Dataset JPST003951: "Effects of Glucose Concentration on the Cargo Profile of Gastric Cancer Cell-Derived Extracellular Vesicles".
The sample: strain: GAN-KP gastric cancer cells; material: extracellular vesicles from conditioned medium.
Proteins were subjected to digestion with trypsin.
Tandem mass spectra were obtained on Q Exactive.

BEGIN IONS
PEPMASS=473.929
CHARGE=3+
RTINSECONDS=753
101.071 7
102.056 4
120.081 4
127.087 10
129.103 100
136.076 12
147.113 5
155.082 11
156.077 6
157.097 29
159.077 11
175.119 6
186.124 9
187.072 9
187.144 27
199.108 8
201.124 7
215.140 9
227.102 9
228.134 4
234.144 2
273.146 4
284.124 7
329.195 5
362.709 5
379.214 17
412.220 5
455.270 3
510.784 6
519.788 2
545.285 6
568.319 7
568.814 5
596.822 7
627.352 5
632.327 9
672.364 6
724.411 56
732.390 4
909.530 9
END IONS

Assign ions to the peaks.
y1 +R 175.119; y3 +GP 329.195; y6 +GLQ 627.352; y7 +P 724.411; y7^2 362.709; y9 +GK 909.530; y9^2 455.270; y10^2 +E 519.788; y11^2 +P 568.319; y12^2 +G 596.822; b2 +GV 157.097; b3 +A 228.134; y10-18^2 510.784; a2 129.103; internal-GP-28 127.087; internal-GP 155.082; internal-EG-28 159.077; internal-GK 186.124; internal-EG 187.072; internal-PE-28 199.108; internal-PE 227.102; internal-GPE 284.124; internal-PEGK 412.220; imm(Q) 101.071; imm(E) 102.056

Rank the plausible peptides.
- GVAGPEGKPGLQGPR (0.99)